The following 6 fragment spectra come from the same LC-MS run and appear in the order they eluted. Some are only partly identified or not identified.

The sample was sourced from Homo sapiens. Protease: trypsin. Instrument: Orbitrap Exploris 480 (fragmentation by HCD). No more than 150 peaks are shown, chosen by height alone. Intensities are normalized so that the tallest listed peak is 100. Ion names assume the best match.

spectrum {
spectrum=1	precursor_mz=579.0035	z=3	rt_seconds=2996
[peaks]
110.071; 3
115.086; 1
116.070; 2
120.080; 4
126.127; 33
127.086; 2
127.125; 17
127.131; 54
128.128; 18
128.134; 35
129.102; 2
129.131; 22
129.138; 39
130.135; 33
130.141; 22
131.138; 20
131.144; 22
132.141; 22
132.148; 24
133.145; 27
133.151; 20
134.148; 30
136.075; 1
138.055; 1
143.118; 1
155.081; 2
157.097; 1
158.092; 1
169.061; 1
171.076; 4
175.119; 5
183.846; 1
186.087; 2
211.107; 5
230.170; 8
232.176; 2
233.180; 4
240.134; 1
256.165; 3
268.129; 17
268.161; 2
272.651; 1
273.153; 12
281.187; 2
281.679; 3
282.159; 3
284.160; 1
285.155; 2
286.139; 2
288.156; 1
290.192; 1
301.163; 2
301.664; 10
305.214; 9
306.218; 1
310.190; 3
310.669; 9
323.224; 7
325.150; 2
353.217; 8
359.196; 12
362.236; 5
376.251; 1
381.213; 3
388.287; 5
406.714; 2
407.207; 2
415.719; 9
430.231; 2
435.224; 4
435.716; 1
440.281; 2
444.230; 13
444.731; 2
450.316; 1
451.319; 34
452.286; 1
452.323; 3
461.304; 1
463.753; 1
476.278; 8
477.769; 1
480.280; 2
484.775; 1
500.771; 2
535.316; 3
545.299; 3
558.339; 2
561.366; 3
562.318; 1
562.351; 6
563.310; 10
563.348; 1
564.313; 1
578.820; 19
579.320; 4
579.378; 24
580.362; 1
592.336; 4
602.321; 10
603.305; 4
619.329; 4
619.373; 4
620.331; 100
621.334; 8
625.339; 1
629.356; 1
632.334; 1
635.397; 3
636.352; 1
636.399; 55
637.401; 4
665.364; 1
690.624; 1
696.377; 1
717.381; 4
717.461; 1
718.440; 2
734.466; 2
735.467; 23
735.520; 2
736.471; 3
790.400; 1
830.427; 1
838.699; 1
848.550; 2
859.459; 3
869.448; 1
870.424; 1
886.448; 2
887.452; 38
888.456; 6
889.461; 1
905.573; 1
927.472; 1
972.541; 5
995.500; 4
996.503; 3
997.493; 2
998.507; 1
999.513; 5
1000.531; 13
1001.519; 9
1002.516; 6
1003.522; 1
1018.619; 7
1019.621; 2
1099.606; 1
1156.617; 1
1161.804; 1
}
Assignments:
y(1) +K(+304.21) 451.319
y(2)++ +Q 290.192
y(3) +G 636.399
y(4) +V 735.467
y(5) +I 848.550
y(6) +G 905.573
y(7) +P(+15.99) 1018.619
y(8)++ +P 558.339
b(1) +(+304.21)-G 362.236
b(2) +N 476.278
b(3) +S 563.310
b(4) +G 620.331
b(5) +P 717.381
b(6) +P(+15.99) 830.427
b(7) +G 887.452
b(8) +I 1000.531
b(9) +V 1099.606
b(10) +G 1156.617
y(2)-H2O 561.366
y(2)-NH3 562.351
y(2)-NH3++ 281.679
y(3)-NH3 619.373
y(3)-NH3++ 310.190
y(4)-H2O 717.461
y(4)-NH3 718.440
b(3)-H2O 545.299
b(4)-H2O 602.321
b(4)-NH3 603.305
b(7)-H2O 869.448
b(7)-NH3 870.424
a(3) 535.316
a(4) 592.336
a(7) 859.459
a(8) 972.541
internal GP-CO 127.086
internal VG-CO 129.102
internal GP 155.081
internal VG 157.097
internal GQ-CO 158.092
internal P(+15.99)G 171.076
internal GQ 186.087
internal PP(+15.99) 211.107
internal GPP(+15.99) 268.129
internal P(+15.99)GI 284.160
internal VGQ 285.155
internal GPP(+15.99)G 325.150
internal PP(+15.99)GI 381.213
internal PP(+15.99)GIV 480.280
whole tag 305.214
tag reporter 126.127
tag reporter 127.125
tag reporter 127.131
tag reporter 128.128
tag reporter 128.134
tag reporter 129.131
tag reporter 129.138
tag reporter 130.135
tag reporter 130.141
tag reporter 131.138
tag reporter 131.144
tag reporter 132.141
tag reporter 132.148
tag reporter 133.145
tag reporter 133.151
tag reporter 134.148
whole tag M+1 306.218
y(1) M+1 452.323
b(3) M+1 564.313
b(4) M+1 621.334
y(3) M+1 637.401
y(4) M+1 736.471
b(7) M+1 888.456
b(7) M+2 889.461
y(7) M+1 1019.621
Top hit: (+304.21)-GNSGPP(+15.99)GIVGQK(+304.21)
How sure: fairly high, 90%
Elemental formula: C63[13C]14H129N17[15N]4O23 | Matched intensity: 77% | Cleavages seen: 11 of 11 | Order not fixed by the main ion series: none

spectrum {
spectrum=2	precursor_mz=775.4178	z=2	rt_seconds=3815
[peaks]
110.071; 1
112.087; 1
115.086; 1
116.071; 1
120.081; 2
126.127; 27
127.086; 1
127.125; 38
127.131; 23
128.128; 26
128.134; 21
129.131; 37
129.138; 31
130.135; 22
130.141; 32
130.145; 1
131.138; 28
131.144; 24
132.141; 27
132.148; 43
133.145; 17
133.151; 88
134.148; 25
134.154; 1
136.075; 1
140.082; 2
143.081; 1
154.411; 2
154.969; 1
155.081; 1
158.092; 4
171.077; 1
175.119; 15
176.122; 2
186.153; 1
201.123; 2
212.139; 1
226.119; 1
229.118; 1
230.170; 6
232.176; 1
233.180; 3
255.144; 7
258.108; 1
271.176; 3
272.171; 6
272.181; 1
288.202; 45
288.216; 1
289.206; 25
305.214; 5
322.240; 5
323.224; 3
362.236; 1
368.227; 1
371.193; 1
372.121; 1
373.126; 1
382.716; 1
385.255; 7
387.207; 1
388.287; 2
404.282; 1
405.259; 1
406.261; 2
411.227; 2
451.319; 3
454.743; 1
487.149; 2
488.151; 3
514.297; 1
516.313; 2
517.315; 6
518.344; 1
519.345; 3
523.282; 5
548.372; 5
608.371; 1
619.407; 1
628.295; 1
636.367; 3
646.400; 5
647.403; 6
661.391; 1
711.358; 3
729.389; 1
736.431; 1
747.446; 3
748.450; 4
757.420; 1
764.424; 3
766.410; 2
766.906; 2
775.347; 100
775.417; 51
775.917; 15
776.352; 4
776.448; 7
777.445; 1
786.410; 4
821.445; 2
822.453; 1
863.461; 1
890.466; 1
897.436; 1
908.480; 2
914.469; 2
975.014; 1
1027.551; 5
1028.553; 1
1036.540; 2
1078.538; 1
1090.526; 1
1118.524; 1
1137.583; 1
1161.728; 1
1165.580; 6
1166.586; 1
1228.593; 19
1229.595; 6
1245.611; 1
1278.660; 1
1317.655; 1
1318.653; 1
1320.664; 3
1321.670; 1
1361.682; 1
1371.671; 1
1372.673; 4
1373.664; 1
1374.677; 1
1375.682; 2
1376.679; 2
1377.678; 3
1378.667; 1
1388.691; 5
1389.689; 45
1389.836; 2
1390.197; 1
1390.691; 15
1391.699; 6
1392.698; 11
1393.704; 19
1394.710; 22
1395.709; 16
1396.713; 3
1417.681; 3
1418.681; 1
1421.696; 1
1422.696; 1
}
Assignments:
y(1) +R 175.119
y(2) +P 272.171
y(3) +L 385.255
y(4) +E 514.297
y(6) +SQ 729.389
y(7) +G 786.410
y(8) +Q 914.469
y(9) +L 1027.551
b(1) +(+304.21)-W(+31.99) 523.282
b(2) +L 636.367
b(3) +Q 764.424
b(4) +G 821.445
b(5) +S 908.480
b(6) +Q 1036.540
b(7) +E 1165.580
b(8) +L 1278.660
y(1)-NH3 158.092
y(2)-NH3 255.144
y(3)-NH3 368.227
y(8)-NH3 897.436
b(5)-H2O 890.466
a(2) 608.371
a(3) 736.431
a(7) 1137.583
prec-H2O++ 766.410
prec++ 775.417
internal QEL 371.193
immonium R-NH3 112.087
whole tag 305.214
tag reporter 126.127
tag reporter 127.125
tag reporter 127.131
tag reporter 128.128
tag reporter 128.134
tag reporter 129.131
tag reporter 129.138
tag reporter 130.135
tag reporter 130.141
tag reporter 130.145
tag reporter 131.138
tag reporter 131.144
tag reporter 132.141
tag reporter 132.148
tag reporter 133.145
tag reporter 133.151
tag reporter 134.148
tag reporter 134.154
y(1) M+1 176.122
prec-H2O++ M+1 766.906
prec++ M+1 775.917
b(4) M+1 822.453
y(9) M+1 1028.553
b(7) M+1 1166.586
Top hit: (+304.21)-W(+31.99)LQGSQELPR
How sure: fairly high, 90%
Elemental formula: C62[13C]7H109N17[15N]2O21 | Matched intensity: 58% | Cleavages seen: 9 of 9 | Order not fixed by the main ion series: none

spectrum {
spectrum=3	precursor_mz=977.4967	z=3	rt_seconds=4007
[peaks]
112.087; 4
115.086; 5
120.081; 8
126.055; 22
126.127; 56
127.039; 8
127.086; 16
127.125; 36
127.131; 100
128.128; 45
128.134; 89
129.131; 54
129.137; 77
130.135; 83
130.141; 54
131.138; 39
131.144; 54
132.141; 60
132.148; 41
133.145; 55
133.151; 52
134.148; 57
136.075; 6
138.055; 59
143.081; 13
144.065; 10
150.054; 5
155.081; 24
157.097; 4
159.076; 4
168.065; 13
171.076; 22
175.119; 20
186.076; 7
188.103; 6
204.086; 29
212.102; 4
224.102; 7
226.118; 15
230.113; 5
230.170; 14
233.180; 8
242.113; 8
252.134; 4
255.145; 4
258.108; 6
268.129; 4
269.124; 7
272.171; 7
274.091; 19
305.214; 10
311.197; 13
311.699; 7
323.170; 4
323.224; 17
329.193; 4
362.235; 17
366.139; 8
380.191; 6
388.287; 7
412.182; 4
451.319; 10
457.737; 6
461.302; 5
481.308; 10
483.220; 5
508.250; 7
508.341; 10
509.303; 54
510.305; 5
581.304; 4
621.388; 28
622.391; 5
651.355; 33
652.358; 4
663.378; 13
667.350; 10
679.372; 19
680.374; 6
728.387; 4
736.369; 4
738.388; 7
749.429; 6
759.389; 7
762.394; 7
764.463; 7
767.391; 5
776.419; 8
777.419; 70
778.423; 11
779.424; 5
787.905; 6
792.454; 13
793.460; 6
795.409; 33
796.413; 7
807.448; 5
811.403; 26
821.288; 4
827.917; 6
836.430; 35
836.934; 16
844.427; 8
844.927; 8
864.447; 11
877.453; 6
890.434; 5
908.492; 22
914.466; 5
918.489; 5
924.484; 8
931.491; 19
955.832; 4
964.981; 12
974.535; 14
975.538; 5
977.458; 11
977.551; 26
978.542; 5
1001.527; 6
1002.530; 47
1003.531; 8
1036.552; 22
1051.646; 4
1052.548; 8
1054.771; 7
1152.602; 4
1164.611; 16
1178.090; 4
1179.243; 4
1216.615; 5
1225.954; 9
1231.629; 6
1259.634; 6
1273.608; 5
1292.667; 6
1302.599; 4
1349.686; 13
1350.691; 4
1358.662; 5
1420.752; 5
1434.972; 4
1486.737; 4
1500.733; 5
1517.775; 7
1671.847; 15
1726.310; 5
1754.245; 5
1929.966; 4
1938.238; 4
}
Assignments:
y(1) +R 175.119
y(2) +P 272.171
y(3) +G 329.193
y(7) 651.355
y(8) +S 738.388
y(9) +G 795.409
y(10) +I 908.492
y(12) +GA 1036.552
y(13) +Q 1164.611
y(14) +Q 1292.667
y(15) +G 1349.686
y(17) +PA 1517.775
y(17)++ 759.389
y(18)++ +G 787.905
y(19) +P 1671.847
y(19)++ 836.430
y(22)++ +P(+15.99)GS 964.981
b(1) +(+304.21)-G 362.235
b(2) +F 509.303
b(4) +PG 663.378
b(5) +N 777.419
b(7) +PG 931.491
b(8) +A 1002.530
b(11) +P(+15.99)GS 1259.634
y(2)-NH3 255.145
y(19)-NH3++ 827.917
b(7)-NH3 914.466
a(2) 481.308
a(5) 749.429
a(8) 974.535
a(11) 1231.629
internal PG-CO 127.086
internal P(+15.99)G-CO 143.081
internal PG 155.081
internal P(+15.99)G 171.076
internal NP 212.102
internal PGA 226.118
internal GAP(+15.99) 242.113
internal PGP 252.134
internal P(+15.99)GS 258.108
internal PGN 269.124
internal PGPA 323.170
internal PGPAG 380.191
internal P(+15.99)GSPG 412.182
internal PGAP(+15.99)GS 483.220
internal PGPAGQ 508.250
immonium R-NH3 112.087
immonium F 120.081
whole tag 305.214
tag reporter 126.127
tag reporter 127.125
tag reporter 127.131
tag reporter 128.128
tag reporter 128.134
tag reporter 129.131
tag reporter 129.137
tag reporter 130.135
tag reporter 130.141
tag reporter 131.138
tag reporter 131.144
tag reporter 132.141
tag reporter 132.148
tag reporter 133.145
tag reporter 133.151
tag reporter 134.148
b(2) M+1 510.305
y(7) M+1 652.358
b(5) M+1 778.423
b(5) M+2 779.424
y(9) M+1 796.413
y(19)++ M+1 836.934
a(8) M+1 975.538
b(8) M+1 1003.531
y(15) M+1 1350.691
Top hit: (+304.21)-GFPGNPGAP(+15.99)GSPGPAGQQGAIGSPGPAGPR
How sure: medium, 70%
Lower-ranked matches: other, very low, 30%

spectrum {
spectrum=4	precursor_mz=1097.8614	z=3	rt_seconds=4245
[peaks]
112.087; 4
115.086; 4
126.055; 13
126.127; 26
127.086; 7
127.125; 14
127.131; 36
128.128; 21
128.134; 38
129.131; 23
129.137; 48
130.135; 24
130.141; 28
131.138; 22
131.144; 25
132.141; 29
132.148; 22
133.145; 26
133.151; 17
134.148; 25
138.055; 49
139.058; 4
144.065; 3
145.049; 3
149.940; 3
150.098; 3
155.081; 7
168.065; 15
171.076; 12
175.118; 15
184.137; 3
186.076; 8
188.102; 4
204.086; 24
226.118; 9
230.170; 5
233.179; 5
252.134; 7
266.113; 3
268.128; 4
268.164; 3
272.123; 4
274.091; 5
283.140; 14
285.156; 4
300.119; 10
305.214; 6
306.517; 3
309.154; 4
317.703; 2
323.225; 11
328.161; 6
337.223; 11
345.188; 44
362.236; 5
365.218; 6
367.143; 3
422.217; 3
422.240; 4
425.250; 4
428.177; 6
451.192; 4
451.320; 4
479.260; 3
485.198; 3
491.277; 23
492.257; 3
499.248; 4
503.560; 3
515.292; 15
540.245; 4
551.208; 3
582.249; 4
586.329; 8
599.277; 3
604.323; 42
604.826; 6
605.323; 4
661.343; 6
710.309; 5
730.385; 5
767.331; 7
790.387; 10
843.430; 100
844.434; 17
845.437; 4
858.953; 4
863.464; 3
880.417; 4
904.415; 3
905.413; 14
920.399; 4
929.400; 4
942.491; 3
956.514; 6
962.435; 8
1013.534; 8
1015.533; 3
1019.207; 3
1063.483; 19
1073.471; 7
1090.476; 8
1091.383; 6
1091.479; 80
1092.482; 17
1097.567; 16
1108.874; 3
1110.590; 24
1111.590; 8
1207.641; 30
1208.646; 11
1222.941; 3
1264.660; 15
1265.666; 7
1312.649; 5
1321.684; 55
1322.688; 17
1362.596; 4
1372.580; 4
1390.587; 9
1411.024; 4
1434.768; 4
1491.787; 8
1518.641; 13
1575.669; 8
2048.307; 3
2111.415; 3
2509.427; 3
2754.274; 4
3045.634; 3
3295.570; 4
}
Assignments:
y(1) +R 175.118
y(3) +P(+15.99)G 345.188
y(5) +GL 515.292
y(6) +A 586.329
y(8) +GS 730.385
y(9) +P(+15.99) 843.430
y(9)++ 422.217
y(10) +L 956.514
y(11) +G 1013.534
y(12) +P 1110.590
y(13) +P 1207.641
y(14) +G 1264.660
y(15) +G 1321.684
y(16) +L 1434.768
y(17) +G 1491.787
y(19)++ +PQ 858.953
b(1) +(+304.21)-G 362.236
b(2) +E 491.277
b(3) +P(+15.99) 604.323
b(4) +G 661.343
b(5) +E 790.387
b(6) +D 905.413
b(7) +G 962.435
b(8) +E 1091.479
b(11) +P(+15.99)GE 1390.587
b(12) +Q 1518.641
b(13) +G 1575.669
y(3)-NH3 328.161
y(6)-NH3++ 285.156
y(21)-H2O++ 942.491
b(8)-H2O 1073.471
b(11)-H2O 1372.580
a(8) 1063.483
a(11) 1362.596
internal GP-CO 127.086
internal GP 155.081
internal P(+15.99)G 171.076
internal PQ 226.118
internal GPP 252.134
internal PGL 268.164
internal QGP 283.140
internal EP(+15.99)G 300.119
internal GGPP 309.154
internal PPGL 365.218
internal P(+15.99)GEQ 428.177
internal P(+15.99)GEQG 485.198
internal P(+15.99)GSAGL 499.248
internal P(+15.99)GEQGP 582.249
immonium R-NH3 112.087
whole tag 305.214
tag reporter 126.127
tag reporter 127.125
tag reporter 127.131
tag reporter 128.128
tag reporter 128.134
tag reporter 129.131
tag reporter 129.137
tag reporter 130.135
tag reporter 130.141
tag reporter 131.138
tag reporter 131.144
tag reporter 132.141
tag reporter 132.148
tag reporter 133.145
tag reporter 133.151
tag reporter 134.148
b(3) M+1 605.323
y(9) M+1 844.434
y(9) M+2 845.437
b(8) M+1 1092.482
y(12) M+1 1111.590
y(13) M+1 1208.646
y(14) M+1 1265.666
y(15) M+1 1322.688
Top hit: (+304.21)-GEP(+15.99)GEDGEP(+15.99)GEQGPQGLGGPPGLP(+15.99)GSAGLP(+15.99)GR
How sure: medium, 70%
Lower-ranked matches: other, very low, 30%

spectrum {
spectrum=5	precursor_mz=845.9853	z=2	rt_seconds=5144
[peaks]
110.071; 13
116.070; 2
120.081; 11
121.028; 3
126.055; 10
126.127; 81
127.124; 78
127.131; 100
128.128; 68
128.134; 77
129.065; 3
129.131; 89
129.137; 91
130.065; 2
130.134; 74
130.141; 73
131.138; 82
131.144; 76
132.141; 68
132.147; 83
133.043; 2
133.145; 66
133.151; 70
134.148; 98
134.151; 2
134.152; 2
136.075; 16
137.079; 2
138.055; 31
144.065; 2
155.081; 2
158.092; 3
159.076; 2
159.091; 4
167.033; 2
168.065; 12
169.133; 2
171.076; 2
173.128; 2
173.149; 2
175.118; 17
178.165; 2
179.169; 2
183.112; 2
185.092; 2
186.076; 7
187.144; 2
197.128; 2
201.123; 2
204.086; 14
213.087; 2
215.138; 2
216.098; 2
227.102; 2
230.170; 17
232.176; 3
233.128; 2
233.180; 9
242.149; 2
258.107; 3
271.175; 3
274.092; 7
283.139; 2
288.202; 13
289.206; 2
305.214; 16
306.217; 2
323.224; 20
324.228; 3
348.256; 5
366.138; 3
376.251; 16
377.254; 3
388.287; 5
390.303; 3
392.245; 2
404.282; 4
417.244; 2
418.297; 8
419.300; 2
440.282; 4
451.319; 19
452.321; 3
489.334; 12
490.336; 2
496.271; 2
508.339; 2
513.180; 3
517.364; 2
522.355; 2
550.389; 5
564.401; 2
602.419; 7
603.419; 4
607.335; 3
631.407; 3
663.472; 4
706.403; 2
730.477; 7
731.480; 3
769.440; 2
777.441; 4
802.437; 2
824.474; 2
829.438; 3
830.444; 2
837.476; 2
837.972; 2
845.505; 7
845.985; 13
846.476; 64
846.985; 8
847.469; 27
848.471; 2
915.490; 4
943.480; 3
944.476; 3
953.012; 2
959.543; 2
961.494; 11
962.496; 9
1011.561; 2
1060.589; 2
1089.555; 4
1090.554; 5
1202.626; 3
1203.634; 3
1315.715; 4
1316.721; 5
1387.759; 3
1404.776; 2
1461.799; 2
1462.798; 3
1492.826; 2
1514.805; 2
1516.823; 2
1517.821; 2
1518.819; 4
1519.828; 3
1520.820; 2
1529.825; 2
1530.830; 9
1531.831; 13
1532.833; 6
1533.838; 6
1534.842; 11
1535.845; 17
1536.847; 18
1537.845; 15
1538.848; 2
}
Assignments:
y(1) +R 175.118
y(2) +L 288.202
y(3) +E 417.244
y(8) 961.494
y(9) +Q 1089.555
y(10) +L 1202.626
y(11) +L 1315.715
b(1) +(+304.21)-A 376.251
b(2) +L 489.334
b(3) +L 602.419
b(4) +Q 730.477
b(6) +N(+0.98)N 959.543
b(7) +T 1060.589
y(1)-NH3 158.092
y(2)-NH3 271.175
y(7)-NH3 829.438
y(8)-H2O 943.480
a(1) 348.256
prec-NH3++ 837.476
prec++ 845.985
whole tag 305.214
tag reporter 126.127
tag reporter 127.124
tag reporter 127.131
tag reporter 128.128
tag reporter 128.134
tag reporter 129.131
tag reporter 129.137
tag reporter 130.134
tag reporter 130.141
tag reporter 131.138
tag reporter 131.144
tag reporter 132.141
tag reporter 132.147
tag reporter 133.145
tag reporter 133.151
tag reporter 134.148
tag reporter 134.151
tag reporter 134.152
y(2) M+1 289.206
whole tag M+1 306.217
b(1) M+1 377.254
b(2) M+1 490.336
b(3) M+1 603.419
b(4) M+1 731.480
y(7)-NH3 M+1 830.444
prec-NH3++ M+1 837.972
y(8)-H2O M+1 944.476
y(8) M+1 962.496
y(9) M+1 1090.554
y(10) M+1 1203.634
y(11) M+1 1316.721
Top hit: (+304.21)-ALLQN(+0.98)NTLTELR
How sure: low, 55%
Lower-ranked matches: (+304.21)-ALLQNN(+0.98)TLTELR, low, 40%
The doubt is over which residue is modified.

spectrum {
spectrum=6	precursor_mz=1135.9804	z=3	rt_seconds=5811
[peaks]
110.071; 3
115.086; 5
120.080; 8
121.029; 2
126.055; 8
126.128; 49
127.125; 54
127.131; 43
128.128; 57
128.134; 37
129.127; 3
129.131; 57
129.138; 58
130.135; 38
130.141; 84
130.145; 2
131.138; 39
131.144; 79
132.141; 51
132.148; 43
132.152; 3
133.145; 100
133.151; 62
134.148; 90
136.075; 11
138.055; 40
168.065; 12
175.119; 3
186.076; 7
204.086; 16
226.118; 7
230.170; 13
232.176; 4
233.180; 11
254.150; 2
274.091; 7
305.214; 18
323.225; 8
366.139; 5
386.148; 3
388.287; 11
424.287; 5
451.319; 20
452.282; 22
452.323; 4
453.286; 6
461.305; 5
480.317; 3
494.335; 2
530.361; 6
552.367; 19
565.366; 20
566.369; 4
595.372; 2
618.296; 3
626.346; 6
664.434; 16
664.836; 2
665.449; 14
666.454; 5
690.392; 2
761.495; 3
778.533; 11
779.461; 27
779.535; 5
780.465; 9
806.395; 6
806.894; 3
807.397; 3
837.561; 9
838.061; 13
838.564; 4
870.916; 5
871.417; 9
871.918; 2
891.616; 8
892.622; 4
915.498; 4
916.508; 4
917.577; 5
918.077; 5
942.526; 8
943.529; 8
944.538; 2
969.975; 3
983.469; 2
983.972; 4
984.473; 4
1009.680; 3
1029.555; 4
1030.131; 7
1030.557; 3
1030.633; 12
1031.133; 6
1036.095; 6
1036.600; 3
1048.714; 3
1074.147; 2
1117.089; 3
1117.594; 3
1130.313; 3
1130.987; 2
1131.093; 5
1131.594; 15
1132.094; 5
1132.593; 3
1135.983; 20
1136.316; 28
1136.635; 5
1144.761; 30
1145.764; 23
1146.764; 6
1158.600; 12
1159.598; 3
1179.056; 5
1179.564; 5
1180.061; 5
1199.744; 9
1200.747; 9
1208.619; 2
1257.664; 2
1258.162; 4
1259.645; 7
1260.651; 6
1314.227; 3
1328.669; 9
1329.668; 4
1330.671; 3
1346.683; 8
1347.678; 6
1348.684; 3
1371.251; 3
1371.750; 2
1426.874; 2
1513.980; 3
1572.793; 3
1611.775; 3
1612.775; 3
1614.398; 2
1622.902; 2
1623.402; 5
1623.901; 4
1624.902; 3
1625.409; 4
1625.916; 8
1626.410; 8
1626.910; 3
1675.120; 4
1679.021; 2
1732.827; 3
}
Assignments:
y(1) +K(+304.21) 451.319
y(2) +T 552.367
y(3) +L 665.449
y(4) +L 778.533
y(5) +I 891.616
y(8) +PGV 1144.761
y(10)++ +PK(+304.21) 837.561
y(11)++ +C(+57.02) 917.577
y(13)++ +PQ 1030.131
y(19)++ 1371.251
b(1) +(+304.21)-F 452.282
b(2) +I 565.366
b(3) +V 664.434
b(4) +D 779.461
b(5) +Y 942.526
b(6) +S 1029.555
b(7) +E 1158.600
b(8) +T 1259.645
b(9) +S 1346.683
b(14)++ 1131.093
b(17)++ +PGV 1257.664
b(9)-H2O 1328.669
a(1) 424.287
internal PQ 226.118
internal PGV 254.150
internal PQC(+57.02) 386.148
internal PGVIL 480.317
internal PK(+304.21) 530.361
internal C(+57.02)PK(+304.21) 690.392
internal PQC(+57.02)PK(+304.21) 915.498
immonium F 120.080
immonium Y 136.075
whole tag 305.214
tag reporter 126.128
tag reporter 127.125
tag reporter 127.131
tag reporter 128.128
tag reporter 128.134
tag reporter 129.127
tag reporter 129.131
tag reporter 129.138
tag reporter 130.135
tag reporter 130.141
tag reporter 130.145
tag reporter 131.138
tag reporter 131.144
tag reporter 132.141
tag reporter 132.148
tag reporter 132.152
tag reporter 133.145
tag reporter 133.151
tag reporter 134.148
y(1) M+1 452.323
b(1) M+1 453.286
b(2) M+1 566.369
y(3) M+1 666.454
y(4) M+1 779.535
b(4) M+1 780.465
y(10)++ M+1 838.061
y(10)++ M+2 838.564
y(5) M+1 892.622
internal PQC(+57.02)PK(+304.21) M+1 916.508
y(11)++ M+1 918.077
b(5) M+1 943.529
b(5) M+2 944.538
b(6) M+1 1030.557
y(13)++ M+1 1030.633
y(13)++ M+2 1031.133
b(14)++ M+1 1131.594
b(14)++ M+2 1132.094
b(14)++ M+3 1132.593
y(8) M+1 1145.764
y(8) M+2 1146.764
b(7) M+1 1159.598
b(17)++ M+1 1258.162
b(8) M+1 1260.651
b(9)-H2O M+1 1329.668
b(9)-H2O M+2 1330.671
b(9) M+1 1347.678
b(9) M+2 1348.684
y(19)++ M+1 1371.750
Top hit: (+304.21)-FIVDYSETSPQC(+57.02)PK(+304.21)PGVILLTK(+304.21) isolated at M+1
How sure: fairly high, 90%
Elemental formula: C138[13C]21H257N29[15N]6O43S | Matched intensity: 78% | Cleavages seen: 17 of 21 | Order not fixed by the main ion series: P10-Q11, P13-K14, P15-V17